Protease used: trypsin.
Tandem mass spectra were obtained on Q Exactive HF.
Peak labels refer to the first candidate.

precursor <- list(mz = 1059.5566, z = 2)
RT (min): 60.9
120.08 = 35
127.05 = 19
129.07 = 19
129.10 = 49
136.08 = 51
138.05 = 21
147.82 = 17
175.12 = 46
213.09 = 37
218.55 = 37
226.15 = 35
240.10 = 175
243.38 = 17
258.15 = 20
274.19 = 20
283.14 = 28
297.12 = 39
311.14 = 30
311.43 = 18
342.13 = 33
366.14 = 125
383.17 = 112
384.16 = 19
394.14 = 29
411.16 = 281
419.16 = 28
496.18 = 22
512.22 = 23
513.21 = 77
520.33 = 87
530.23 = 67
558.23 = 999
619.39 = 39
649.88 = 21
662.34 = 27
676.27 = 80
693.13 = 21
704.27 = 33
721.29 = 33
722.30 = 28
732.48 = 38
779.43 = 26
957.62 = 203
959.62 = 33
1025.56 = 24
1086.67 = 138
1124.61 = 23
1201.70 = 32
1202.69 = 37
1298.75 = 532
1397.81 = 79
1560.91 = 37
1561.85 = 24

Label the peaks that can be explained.
175.12 y1 | 274.19 y2 | 520.33 y4 | 619.39 y5 | 732.48 y6 | 957.62 y8 | 1086.67 y9 | 1201.70 y10 | 1298.75 y11 | 649.88 y11^2 | 1397.81 y12 | 240.10 b2 | 297.12 b3 | 411.16 b4 | 558.23 b5 | 721.29 b6 | 394.14 b4-17 | 704.27 b6-17 | 383.17 a4 | 530.23 a5 | 213.09 int PD | 226.15 int PK | 283.14 int FY-28 | 311.14 int FY | 342.13 int PDE | 120.08 imm(F) | 136.08 imm(Y)

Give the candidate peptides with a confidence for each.
[Gln->pyro-Glu]-QQGNFYVPDEPKLVFVVR, probability 0.99